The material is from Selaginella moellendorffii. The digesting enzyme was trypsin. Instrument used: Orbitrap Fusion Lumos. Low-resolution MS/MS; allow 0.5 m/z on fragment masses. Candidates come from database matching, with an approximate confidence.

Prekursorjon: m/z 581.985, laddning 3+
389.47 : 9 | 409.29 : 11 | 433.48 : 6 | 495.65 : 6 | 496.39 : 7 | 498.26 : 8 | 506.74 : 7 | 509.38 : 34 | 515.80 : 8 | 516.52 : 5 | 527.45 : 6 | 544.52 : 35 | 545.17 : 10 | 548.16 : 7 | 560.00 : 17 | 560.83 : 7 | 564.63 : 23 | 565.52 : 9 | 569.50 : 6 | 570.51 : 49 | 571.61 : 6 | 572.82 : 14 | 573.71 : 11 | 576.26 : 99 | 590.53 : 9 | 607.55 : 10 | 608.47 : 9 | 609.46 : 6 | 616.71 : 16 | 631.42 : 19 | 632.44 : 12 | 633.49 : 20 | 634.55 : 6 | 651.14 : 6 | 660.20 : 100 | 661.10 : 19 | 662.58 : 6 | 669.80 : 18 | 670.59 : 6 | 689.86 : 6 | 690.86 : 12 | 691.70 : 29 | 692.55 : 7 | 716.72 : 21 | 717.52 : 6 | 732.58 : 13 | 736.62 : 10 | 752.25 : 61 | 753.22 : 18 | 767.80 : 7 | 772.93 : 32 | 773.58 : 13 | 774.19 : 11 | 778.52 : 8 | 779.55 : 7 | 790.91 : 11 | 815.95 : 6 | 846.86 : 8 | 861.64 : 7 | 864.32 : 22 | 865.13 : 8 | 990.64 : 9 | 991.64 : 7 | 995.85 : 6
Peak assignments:
mz,ion
633.49,y5+
990.64,y8+
560.00,y9++
616.71,y10++
660.20,y11++
716.72,y12++
752.25,y13++
506.74,b9++
409.29,b4-NH3+
576.26,precursor-H2O+++
634.55,y5+ iso1
991.64,y8+ iso1
Candidates: {"QIALSIKEEVEDLEK": "very strong, 99%"}
Modified residues: none | Calculated monoisotopic mass: 1742.9302 Da | Intensity explained: 37% | Bonds covered: 8 of 14 | Measured neutral mass: 1742.933 Da | Termini: one end was not made by the enzyme | Residues whose order the peaks leave open: Q1-I2, E11-K15